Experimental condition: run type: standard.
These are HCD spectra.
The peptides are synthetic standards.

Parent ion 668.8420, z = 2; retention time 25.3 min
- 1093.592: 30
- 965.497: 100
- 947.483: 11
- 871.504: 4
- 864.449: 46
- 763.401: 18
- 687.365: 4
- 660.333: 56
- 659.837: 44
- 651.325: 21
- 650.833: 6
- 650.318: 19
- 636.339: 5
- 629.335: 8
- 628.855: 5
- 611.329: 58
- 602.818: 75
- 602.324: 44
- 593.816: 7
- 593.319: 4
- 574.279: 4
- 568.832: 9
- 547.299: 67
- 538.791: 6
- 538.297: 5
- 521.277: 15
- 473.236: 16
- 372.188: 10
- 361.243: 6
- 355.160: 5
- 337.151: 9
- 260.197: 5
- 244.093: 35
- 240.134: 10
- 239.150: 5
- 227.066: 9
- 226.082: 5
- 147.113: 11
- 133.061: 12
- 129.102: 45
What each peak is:
129.102  y1-H2O
147.113  y1
226.082  b2-H2O
227.066  b2-NH3
244.093  b2
260.197  y2
355.160  b3-NH3
361.243  y3
372.188  b3
473.236  b4
521.277  y4
538.297  y9-H2O^2
538.791  y9-NH3^2
547.299  y9^2
574.279  b5
602.324  y10-H2O^2
602.818  y10-NH3^2
611.329  y10^2
650.318  y5
659.837  precursor-H2O^2
660.333  precursor-NH3^2
687.365  b6
763.401  y6
864.449  y7
947.483  y8-H2O
965.497  y8
1093.592  y9
Sequence: DQKTTLEC(cam)TLK, 0.99
Error: -0.7 ppm | Matched intensity: 88% | Bonds covered: 10 of 10 | Neutral mass: 1335.669 Da | Stretches of unproven order: none